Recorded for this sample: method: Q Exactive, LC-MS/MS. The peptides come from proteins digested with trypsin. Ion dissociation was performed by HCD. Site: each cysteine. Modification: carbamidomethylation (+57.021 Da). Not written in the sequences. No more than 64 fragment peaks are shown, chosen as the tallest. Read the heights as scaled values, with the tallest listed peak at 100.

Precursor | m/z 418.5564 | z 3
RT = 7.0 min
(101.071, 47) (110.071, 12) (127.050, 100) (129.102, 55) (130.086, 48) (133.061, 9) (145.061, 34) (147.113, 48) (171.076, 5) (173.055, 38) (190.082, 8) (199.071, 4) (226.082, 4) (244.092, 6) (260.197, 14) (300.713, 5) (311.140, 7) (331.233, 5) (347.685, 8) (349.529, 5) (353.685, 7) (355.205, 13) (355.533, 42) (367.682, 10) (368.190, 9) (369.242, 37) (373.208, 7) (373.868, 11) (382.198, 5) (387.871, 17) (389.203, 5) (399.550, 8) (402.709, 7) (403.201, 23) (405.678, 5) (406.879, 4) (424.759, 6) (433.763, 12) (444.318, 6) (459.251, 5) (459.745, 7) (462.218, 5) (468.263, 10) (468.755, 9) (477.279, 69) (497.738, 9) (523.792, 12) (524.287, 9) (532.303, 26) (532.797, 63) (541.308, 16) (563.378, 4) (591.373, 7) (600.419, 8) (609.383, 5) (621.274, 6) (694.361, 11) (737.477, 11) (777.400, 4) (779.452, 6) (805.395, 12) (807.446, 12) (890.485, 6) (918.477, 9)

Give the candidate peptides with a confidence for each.
1) GDQSEHRLALK: 99%

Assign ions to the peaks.
* 147.113 = y1
* 260.197 = y2
* 331.233 = y3
* 444.318 = y4
* 600.419 = y5
* 300.713 = y5²⁺
* 737.477 = y6
* 369.242 = y6²⁺
* 433.763 = y7²⁺
* 477.279 = y8²⁺
* 541.308 = y9²⁺
* 399.550 = y10³⁺
* 173.055 = b2
* 405.678 = b7²⁺
* 462.218 = b8²⁺
* 497.738 = b9²⁺
* 129.102 = y1-H2O
* 130.086 = y1-NH3
* 424.759 = y7-H2O²⁺
* 532.303 = y9-H2O²⁺
* 532.797 = y9-NH3²⁺
* 145.061 = a2
* 244.092 = int(DQ)
* 101.071 = imm. Q
* 110.071 = imm. H